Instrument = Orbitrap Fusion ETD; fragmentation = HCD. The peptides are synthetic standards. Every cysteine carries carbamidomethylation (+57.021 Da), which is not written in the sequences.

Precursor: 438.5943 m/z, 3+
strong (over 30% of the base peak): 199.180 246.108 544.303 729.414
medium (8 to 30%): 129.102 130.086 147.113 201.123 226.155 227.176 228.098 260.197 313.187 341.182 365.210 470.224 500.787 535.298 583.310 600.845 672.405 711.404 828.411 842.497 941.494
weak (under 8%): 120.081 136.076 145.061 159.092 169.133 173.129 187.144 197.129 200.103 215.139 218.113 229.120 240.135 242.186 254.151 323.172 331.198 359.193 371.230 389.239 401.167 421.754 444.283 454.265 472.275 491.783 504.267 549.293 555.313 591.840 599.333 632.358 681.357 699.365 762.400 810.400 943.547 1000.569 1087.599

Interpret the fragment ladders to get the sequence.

The 3+ precursor at m/z 438.5943 corresponds to a neutral mass of 1312.761 Da.

y-ion series, C-terminus onward, starting at 19.018 (water plus a proton):
y1 147.113: +128.095 = K
y2 260.197: +113.084 = L/I
y3 389.239: +129.042 = E
y4 504.267: +115.028 = D
y5 632.358: +128.091 = K
y6 729.414: +97.056 = P
y7 842.497: +113.083 = L/I
y8 943.547: +101.050 = T
y9 1000.569: +57.022 = G
y10 1087.599: +87.030 = S
Intact peptide (MH+) less the final y ion: 226.17 = possibly L/I + L/I

b ions in order from the N-terminus, measured from a proton (1.007):
b2 227.176: +226.169 = possibly L/I + L/I
b4 371.230: +144.054 = a gap that fits G + S (order open)
b5 472.275: +101.045 = T

What the steps support is (226.169 Da)SGTLPKDELK; they leave the rest open. L is written for L/I.

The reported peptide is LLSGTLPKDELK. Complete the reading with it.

LL weighs 226.168, for the gap of 226.169.
Peptide mass: 1312.760 Da (calculated).

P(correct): 99%
Assignments:
129.10 → y1-H2O
130.09 → y1-NH3
145.06 → int. SG
147.11 → y1
173.13 → int. LS-CO
187.14 → int. TL-CO
197.13 → int. TL-H2O
199.18 → a2
201.12 → int. LS
215.14 → int. TL
226.16 → int. PK
227.18 → b2
228.10 → int. SGT-H2O
242.19 → y2-H2O
246.11 → int. SGT
260.20 → y2
341.18 → int. PKD
359.19 → int. LSGT
365.21 → y6++
371.23 → b4
389.24 → y3
421.75 → y7++
444.28 → a5
454.27 → b5-H2O
470.22 → int. PKDE
472.28 → b5
491.78 → y9-H2O++
500.79 → y9++
504.27 → y4
535.30 → y10-H2O++
544.30 → y10++
583.31 → int. PKDEL
591.84 → y11-H2O++
600.85 → y11++
632.36 → y5
711.40 → y6-H2O
729.41 → y6
842.50 → y7
943.55 → y8
1000.57 → y9
1087.60 → y10